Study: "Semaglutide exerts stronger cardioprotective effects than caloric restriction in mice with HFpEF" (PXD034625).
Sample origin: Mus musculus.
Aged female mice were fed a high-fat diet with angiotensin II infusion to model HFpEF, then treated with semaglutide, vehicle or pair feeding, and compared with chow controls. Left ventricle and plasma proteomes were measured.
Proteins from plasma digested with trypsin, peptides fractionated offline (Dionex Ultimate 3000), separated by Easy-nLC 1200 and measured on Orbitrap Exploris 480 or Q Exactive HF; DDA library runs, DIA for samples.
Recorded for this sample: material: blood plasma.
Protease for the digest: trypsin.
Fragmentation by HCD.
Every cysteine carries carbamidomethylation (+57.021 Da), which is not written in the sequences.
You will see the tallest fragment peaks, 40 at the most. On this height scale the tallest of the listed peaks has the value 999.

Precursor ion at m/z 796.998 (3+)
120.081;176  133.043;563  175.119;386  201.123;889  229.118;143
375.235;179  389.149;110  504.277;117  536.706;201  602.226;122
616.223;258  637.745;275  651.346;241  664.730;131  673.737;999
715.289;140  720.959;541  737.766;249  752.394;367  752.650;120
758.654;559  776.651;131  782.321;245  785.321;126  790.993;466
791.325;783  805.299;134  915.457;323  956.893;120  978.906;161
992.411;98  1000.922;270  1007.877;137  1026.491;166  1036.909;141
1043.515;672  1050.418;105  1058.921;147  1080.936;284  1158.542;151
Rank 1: DLCGQSTTQAMDQYTFELSR and a calcium ion in place of two protons (+37.947 Da), position not fixed by the fragments - 40%
Identified fragments:
120.08  immonium F
133.04  immonium C(cam)
175.12  y1+
201.12  a2+
229.12  b2+
375.24  y3+
389.15  b3+
504.28  y4+
651.35  y5+
720.96  y18+++
752.39  y6+
758.65  y19+++
790.99  parent-H2O+++
791.33  parent-NH3+++
915.46  y7+
992.41  y17-NH3++
1000.92  y17++
1026.49  y8-NH3+
1043.52  y8+
1080.94  y18++